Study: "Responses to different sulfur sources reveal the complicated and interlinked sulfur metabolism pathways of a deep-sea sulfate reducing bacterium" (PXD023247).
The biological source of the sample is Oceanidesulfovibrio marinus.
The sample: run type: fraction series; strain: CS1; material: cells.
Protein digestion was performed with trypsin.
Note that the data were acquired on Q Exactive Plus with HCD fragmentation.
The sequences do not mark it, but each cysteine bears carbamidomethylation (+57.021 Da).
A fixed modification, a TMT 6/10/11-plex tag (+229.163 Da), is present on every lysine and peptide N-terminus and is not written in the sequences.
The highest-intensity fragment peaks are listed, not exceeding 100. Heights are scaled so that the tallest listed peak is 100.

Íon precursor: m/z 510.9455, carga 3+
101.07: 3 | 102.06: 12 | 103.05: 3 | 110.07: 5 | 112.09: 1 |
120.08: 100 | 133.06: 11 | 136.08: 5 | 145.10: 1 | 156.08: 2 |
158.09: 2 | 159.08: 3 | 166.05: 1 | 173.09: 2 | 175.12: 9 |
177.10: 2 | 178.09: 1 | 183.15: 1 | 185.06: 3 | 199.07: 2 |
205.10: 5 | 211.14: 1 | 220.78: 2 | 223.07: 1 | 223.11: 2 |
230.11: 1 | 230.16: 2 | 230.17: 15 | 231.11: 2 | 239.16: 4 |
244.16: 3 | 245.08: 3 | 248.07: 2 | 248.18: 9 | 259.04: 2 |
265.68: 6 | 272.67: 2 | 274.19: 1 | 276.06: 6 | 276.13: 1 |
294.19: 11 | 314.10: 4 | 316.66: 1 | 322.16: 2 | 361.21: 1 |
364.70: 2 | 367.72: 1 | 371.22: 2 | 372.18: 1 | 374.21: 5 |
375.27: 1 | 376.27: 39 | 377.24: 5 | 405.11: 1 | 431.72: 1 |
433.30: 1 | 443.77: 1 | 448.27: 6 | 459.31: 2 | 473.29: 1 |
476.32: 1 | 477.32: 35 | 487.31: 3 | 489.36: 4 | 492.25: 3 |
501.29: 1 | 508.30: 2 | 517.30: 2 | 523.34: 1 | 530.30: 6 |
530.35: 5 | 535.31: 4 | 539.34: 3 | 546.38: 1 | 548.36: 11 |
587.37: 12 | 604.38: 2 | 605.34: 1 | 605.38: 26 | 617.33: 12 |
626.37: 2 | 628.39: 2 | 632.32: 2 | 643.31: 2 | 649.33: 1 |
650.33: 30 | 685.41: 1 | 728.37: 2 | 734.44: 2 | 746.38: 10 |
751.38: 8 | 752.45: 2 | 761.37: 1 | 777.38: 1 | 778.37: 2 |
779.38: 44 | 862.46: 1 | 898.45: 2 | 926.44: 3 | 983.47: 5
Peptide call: FASDEFGATK (99%)
Formula: C64[13C]8H109N13[15N]2O21 | Precursor mass error: +1.0 ppm | Backbone bonds with an ion: 9 of 9 | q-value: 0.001 | Protein: ABC transporter substrate-binding protein (DQK91_13695, A0A6P1ZF97) | Residues: 156-165 | Measured neutral mass: 1529.815 Da | Cleavage: one end was not made by the enzyme
Annotation:
- immonium F, 120.08
- b5, 779.38
- y1, 376.27
- y2, 477.32
- b4, 650.33
- y4, 605.38
- whole tag, 230.17
- immonium E, 102.06
- y4-H2O, 587.37
- y4-H2O++, 294.19
- y3, 548.36
- a5, 751.38
- b2, 448.27
- y3-H2O++, 265.68
- int. FG, 205.10
- b7, 983.47
- b1, 377.24
- y3-H2O, 530.35
- b3, 535.31
- y2++, 239.16
- int. AS, 159.08
- b6, 926.44
- int. DE, 245.08
- y2-H2O++, 230.16
- b3-H2O, 517.30
- a6, 898.45
- int. AT, 173.09
- y2-H2O, 459.31
- int. FG-CO, 177.10
- b4-H2O, 632.32
- y5, 752.45
- y5-H2O, 734.44
- int. GAT, 230.11
- b5-H2O, 761.37
- int. FGA, 276.13
- y5-H2O++, 367.72
- int. AT-CO, 145.10